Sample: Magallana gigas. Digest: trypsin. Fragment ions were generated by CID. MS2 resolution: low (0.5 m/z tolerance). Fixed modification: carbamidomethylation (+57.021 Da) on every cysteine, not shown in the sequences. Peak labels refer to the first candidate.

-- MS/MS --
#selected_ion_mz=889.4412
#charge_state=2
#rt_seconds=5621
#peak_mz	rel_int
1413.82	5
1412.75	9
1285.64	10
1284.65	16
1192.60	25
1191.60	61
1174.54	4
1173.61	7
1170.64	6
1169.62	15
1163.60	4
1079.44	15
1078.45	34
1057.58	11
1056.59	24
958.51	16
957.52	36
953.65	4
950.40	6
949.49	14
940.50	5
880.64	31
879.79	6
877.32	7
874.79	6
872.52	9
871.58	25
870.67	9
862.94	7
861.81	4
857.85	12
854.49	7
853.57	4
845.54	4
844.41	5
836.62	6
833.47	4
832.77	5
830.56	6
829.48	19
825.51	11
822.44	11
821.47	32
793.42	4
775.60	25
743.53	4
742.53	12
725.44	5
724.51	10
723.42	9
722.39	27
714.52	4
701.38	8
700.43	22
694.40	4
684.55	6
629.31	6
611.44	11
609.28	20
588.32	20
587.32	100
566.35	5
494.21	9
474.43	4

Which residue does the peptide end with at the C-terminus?
Residue: arginine (R).

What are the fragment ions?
[(587.32, "y5"), (700.43, "y6 +I"), (829.48, "y7 +E"), (957.52, "y8 +Q"), (1056.59, "y9 +V"), (1169.62, "y10 +L"), (1284.65, "y11 +D"), (1412.75, "y12 +Q"), (775.60, "y13(2+) +H"), (494.21, "b4"), (609.28, "b5 +D"), (722.39, "b6 +L"), (821.47, "b7 +V"), (949.49, "b8 +Q"), (1078.45, "b9 +E"), (1191.60, "b10 +I"), (940.50, "y8-17"), (1173.61, "b10-18"), (694.40, "a6"), (1163.60, "a10"), (880.64, "prec-18(2+)"), (588.32, "y5 iso1"), (701.38, "y6 iso1"), (723.42, "b6 iso1"), (822.44, "b7 iso1"), (830.56, "y7 iso1"), (950.40, "b8 iso1"), (958.51, "y8 iso1"), (1057.58, "y9 iso1"), (1079.44, "b9 iso1"), (1170.64, "y10 iso1"), (1192.60, "b10 iso1"), (1285.64, "y11 iso1"), (1413.82, "y12 iso1")]

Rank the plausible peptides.
[Acetyl]-ADHQDLVQEIPSVER (0.99)